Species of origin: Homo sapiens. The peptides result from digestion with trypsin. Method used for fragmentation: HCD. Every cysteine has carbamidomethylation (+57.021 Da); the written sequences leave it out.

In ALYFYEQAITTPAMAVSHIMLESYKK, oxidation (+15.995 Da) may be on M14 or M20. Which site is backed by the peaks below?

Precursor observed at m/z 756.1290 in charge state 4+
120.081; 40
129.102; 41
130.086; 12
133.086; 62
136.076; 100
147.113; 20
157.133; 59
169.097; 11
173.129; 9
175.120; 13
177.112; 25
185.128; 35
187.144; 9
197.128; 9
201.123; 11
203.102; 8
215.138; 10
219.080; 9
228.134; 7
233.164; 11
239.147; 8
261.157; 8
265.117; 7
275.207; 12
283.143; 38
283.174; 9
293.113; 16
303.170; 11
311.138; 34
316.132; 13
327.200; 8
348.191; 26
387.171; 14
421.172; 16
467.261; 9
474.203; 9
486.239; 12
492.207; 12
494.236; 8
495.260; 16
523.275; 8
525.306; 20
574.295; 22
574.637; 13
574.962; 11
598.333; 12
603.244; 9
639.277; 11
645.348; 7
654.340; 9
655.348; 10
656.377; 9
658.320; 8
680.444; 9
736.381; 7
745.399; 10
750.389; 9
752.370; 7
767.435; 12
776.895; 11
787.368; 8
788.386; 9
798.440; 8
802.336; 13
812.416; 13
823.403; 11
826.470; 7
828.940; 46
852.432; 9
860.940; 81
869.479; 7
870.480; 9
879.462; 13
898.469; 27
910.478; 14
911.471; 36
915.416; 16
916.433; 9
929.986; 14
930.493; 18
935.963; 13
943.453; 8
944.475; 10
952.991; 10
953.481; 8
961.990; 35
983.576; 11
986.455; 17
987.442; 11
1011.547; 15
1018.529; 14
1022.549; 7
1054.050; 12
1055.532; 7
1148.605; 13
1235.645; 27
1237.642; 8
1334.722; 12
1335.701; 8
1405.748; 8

M14 bears the modification, and the peptide is ALYFYEQAITTPAM(ox)AVSHIMLESYKK. The signal assigned to y7+ at 898.469, y8+ at 1011.547 and y10+ at 1235.645 is compatible with M14 and not with M20.

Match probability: 99%
Peak annotations:
120.081 imm. F
129.102 y1-H2O+
130.086 y1-NH3+
136.076 imm. Y
147.113 y1+
157.133 a2+
169.097 PA internal
185.128 b2+
187.144 IT-CO internal
197.128 IT-H2O internal
203.102 TT internal
215.138 IT internal
219.080 AM(ox) internal
265.117 YE-CO internal
275.207 y2+
283.143 YF-CO internal
293.113 YE internal
311.138 YF internal
316.132 PAM(ox) internal
348.191 b3+
387.171 PAM(ox)A internal
421.172 YEQ internal
467.261 a4+
474.203 YFY internal
486.239 PAM(ox)AV internal
492.207 YEQA internal
495.260 b4+
525.306 y4+
574.295 y15+++
603.244 YFYE internal
654.340 y5+
658.320 b5+
750.389 y6-NH3+
767.435 y6+
776.895 y13++
787.368 b6+
812.416 y14++
828.940 y15-CH4SO++
852.432 y15-NH3++
860.940 y15++
879.462 y16-CH4SO++
898.469 y7+
911.471 y16++
915.416 b7+
929.986 y17-CH4SO++
930.493 y17-CH4SO++ M+1
952.991 y17-H2O++
953.481 y17-NH3++
961.990 y17++
986.455 b8+
1011.547 y8+
1018.529 y18++
1054.050 y19++
1148.605 y9+
1235.645 y10+
1334.722 y11+
1405.748 y12+